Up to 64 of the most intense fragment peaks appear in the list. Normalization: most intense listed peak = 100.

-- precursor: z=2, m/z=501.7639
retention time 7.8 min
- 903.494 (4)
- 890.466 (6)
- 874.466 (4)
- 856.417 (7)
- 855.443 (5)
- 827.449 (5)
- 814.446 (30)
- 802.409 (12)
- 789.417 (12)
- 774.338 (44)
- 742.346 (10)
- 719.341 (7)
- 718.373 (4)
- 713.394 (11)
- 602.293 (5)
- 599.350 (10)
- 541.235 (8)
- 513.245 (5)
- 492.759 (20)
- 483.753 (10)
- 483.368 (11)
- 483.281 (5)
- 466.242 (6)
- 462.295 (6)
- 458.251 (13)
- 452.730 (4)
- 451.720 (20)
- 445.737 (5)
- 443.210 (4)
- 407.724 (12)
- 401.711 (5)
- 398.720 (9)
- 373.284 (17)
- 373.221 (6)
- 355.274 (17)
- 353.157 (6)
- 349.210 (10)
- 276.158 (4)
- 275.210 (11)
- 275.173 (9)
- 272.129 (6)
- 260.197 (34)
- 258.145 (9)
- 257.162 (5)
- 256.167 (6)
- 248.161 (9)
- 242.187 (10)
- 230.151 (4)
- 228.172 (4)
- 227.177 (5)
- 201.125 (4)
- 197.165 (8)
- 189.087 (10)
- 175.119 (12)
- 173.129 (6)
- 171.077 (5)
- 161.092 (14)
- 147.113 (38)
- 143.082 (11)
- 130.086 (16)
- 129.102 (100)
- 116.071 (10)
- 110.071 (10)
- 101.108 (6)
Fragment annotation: y1 +K (147.113) | y2 +T (248.161) | y3 +T (349.210) | y4 +I (462.295) | y5 +H (599.350) | y6 +N (713.394) | y7 +T (814.446) | y7^2 (407.724) | y8^2 +T (458.251) | b2 +ST (189.087) | b5 +TNH (541.235) | b8 +ITT (856.417) | y1-H2O (129.102) | y1-NH3 (130.086) | y2-H2O (230.151) | y7-H2O^2 (398.720) | b2-H2O (171.077) | b3-H2O (272.129) | a2 (161.092) | a5 (513.245) | precursor-H2O^2 (492.759) | int. TNH (353.157) | int. TNHI (466.242) | imm(K) (101.108) | imm(H) (110.071)
Peptide matches:
1) STTNHITTK [99%]
Modified residues: none
Elemental formula: C41H71N13O16
Monoisotopic mass: 1001.5142 Da
Mass error: -0.9 ppm
Explained intensity: 50%
Protein's organism: Cellulophaga lytica
Order not fixed by the main ion series: none

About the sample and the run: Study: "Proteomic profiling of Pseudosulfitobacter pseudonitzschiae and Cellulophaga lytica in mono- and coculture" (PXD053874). The study covers Cellulophaga lytica and Pseudosulfitobacter pseudonitzschiae. Sample conditions: material: cells from agar colonies; medium: RMAR agar (1.2% agar). Proteins were digested with trypsin. Which instrument and fragmentation? Orbitrap Exploris 480 and HCD.